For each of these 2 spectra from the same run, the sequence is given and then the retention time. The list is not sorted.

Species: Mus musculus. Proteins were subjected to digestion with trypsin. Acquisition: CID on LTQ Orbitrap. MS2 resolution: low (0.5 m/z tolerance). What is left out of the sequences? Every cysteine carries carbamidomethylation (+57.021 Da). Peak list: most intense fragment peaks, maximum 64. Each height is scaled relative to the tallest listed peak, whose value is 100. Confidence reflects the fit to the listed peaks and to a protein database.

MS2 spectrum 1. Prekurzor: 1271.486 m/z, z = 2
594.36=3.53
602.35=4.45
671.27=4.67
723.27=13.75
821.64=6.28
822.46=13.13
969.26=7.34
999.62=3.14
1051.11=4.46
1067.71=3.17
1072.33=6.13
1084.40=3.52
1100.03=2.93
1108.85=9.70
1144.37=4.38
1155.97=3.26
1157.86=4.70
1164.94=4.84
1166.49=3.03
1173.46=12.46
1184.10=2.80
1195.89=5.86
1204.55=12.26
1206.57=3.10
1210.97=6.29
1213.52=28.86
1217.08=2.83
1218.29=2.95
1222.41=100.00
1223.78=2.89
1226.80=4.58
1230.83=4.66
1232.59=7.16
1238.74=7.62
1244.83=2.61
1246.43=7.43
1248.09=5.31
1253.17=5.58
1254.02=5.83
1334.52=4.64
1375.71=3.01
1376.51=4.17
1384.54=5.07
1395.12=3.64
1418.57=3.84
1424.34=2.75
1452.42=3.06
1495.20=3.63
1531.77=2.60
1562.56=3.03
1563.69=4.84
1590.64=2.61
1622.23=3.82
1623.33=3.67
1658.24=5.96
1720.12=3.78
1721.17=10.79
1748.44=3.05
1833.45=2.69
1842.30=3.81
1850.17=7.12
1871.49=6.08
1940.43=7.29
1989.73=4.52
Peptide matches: {"VQLNFS[Phospho]DS[Phospho]DYEDFVESTQMK": "98%"}
Assignments:
594.36=3.53 "y5"
602.35=4.45 "b5"
671.27=4.67 "b6-H3PO4"
723.27=13.75 "y6"
821.64=6.28 "none"
822.46=13.13 "y7"
969.26=7.34 "y8"
999.62=3.14 "none"
1051.11=4.46 "b8"
1067.71=3.17 "none"
1072.33=6.13 "none"
1084.40=3.52 "y9"
1100.03=2.93 "none"
1108.85=9.70 "y18-H3PO4²⁺"
1144.37=4.38 "none"
1155.97=3.26 "none"
1157.86=4.70 "y18²⁺"
1164.94=4.84 "none"
1166.49=3.03 "none"
1173.46=12.46 "y19-H3PO4²⁺"
1184.10=2.80 "none"
1195.89=5.86 "none"
1204.55=12.26 "none"
1206.57=3.10 "none"
1210.97=6.29 "none"
1213.52=28.86 "y10"
1217.08=2.83 "none"
1218.29=2.95 "none"
1222.41=100.00 "precursor-H3PO4²⁺"
1223.78=2.89 "none"
1226.80=4.58 "none"
1230.83=4.66 "none"
1232.59=7.16 "none"
1238.74=7.62 "none"
1244.83=2.61 "none"
1246.43=7.43 "none"
1248.09=5.31 "none"
1253.17=5.58 "none"
1254.02=5.83 "none"
1334.52=4.64 "none"
1375.71=3.01 "none"
1376.51=4.17 "y11"
1384.54=5.07 "none"
1395.12=3.64 "none"
1418.57=3.84 "none"
1424.34=2.75 "none"
1452.42=3.06 "none"
1495.20=3.63 "none"
1531.77=2.60 "none"
1562.56=3.03 "none"
1563.69=4.84 "none"
1590.64=2.61 "none"
1622.23=3.82 "none"
1623.33=3.67 "none"
1658.24=5.96 "none"
1720.12=3.78 "none"
1721.17=10.79 "none"
1748.44=3.05 "none"
1833.45=2.69 "none"
1842.30=3.81 "none"
1850.17=7.12 "none"
1871.49=6.08 "none"
1940.43=7.29 "y15"
1989.73=4.52 "y16-H3PO4"
RT: 58.4 min

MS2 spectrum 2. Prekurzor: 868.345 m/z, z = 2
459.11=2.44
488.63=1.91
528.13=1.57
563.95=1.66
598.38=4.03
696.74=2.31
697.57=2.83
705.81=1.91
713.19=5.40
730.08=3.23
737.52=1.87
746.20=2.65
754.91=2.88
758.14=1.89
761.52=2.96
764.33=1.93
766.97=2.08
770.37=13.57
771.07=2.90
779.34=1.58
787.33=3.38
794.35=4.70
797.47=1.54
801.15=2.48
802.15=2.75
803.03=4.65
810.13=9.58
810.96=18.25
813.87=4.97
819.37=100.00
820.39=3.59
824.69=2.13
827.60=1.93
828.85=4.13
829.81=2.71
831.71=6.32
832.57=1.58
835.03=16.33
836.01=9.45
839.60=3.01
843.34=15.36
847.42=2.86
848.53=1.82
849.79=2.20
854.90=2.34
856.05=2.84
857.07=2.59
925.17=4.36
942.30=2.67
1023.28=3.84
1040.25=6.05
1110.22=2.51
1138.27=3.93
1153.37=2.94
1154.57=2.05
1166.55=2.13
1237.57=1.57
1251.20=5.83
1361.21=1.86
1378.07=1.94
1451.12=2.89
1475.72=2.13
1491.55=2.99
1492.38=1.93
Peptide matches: {"LNQELDS[Phospho]DDS[Phospho]AQLK": "99%"}
Assignments:
459.11=2.44 "y4"
488.63=1.91 "none"
528.13=1.57 "none"
563.95=1.66 "none"
598.38=4.03 "b5"
696.74=2.31 "none"
697.57=2.83 "none"
705.81=1.91 "none"
713.19=5.40 "b6"
730.08=3.23 "none"
737.52=1.87 "none"
746.20=2.65 "none"
754.91=2.88 "y12²⁺"
758.14=1.89 "y7-H3PO4"
761.52=2.96 "none"
764.33=1.93 "none"
766.97=2.08 "none"
770.37=13.57 "none"
771.07=2.90 "none"
779.34=1.58 "none"
787.33=3.38 "none"
794.35=4.70 "none"
797.47=1.54 "none"
801.15=2.48 "none"
802.15=2.75 "none"
803.03=4.65 "none"
810.13=9.58 "none"
810.96=18.25 "none"
813.87=4.97 "none"
819.37=100.00 "precursor-H3PO4²⁺"
820.39=3.59 "none"
824.69=2.13 "none"
827.60=1.93 "none"
828.85=4.13 "none"
829.81=2.71 "none"
831.71=6.32 "none"
832.57=1.58 "none"
835.03=16.33 "none"
836.01=9.45 "none"
839.60=3.01 "none"
843.34=15.36 "none"
847.42=2.86 "none"
848.53=1.82 "none"
849.79=2.20 "none"
854.90=2.34 "none"
856.05=2.84 "none"
857.07=2.59 "none"
925.17=4.36 "y8-H3PO4"
942.30=2.67 "none"
1023.28=3.84 "y8"
1040.25=6.05 "y9-H3PO4"
1110.22=2.51 "b9"
1138.27=3.93 "y9"
1153.37=2.94 "y10-H3PO4"
1154.57=2.05 "y10-H3PO4+i"
1166.55=2.13 "none"
1237.57=1.57 "none"
1251.20=5.83 "none"
1361.21=1.86 "none"
1378.07=1.94 "none"
1451.12=2.89 "none"
1475.72=2.13 "none"
1491.55=2.99 "none"
1492.38=1.93 "none"
RT: 34.4 min